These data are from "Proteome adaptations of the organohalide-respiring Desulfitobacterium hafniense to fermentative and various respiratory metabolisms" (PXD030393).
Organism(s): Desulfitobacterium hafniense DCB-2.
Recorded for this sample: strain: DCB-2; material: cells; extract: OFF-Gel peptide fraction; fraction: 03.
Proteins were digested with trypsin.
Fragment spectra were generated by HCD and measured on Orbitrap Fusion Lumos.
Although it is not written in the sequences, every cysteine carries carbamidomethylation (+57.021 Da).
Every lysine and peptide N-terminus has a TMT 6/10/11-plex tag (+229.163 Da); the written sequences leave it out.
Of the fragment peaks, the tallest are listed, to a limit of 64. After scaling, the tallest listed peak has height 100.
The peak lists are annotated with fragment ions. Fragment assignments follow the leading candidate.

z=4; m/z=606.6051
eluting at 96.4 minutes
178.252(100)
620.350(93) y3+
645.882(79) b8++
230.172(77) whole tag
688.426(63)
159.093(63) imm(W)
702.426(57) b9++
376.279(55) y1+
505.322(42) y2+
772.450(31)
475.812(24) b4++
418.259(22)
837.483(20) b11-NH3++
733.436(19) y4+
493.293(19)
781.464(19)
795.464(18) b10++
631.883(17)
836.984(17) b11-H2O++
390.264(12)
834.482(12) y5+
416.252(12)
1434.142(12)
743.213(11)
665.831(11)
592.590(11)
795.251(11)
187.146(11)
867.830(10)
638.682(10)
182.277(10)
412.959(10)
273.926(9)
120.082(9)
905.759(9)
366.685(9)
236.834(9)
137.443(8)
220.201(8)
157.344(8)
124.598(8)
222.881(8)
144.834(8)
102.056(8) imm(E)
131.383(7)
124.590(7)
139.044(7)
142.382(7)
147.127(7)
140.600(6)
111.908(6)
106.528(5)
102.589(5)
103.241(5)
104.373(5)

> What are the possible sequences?
ISYKPEGGIWTIDEK
Assignment confidence: 99%

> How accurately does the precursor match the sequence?
Calculation gives m/z 606.6002, hence an error of +8.1 ppm.

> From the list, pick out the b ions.
b4, b8, b9 and b10.

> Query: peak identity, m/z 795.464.
The identity of the m/z 795.464 peak is b10++: the first 10 residues (ISYKPEGGIW), charge 2+.

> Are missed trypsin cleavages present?
No missed sites.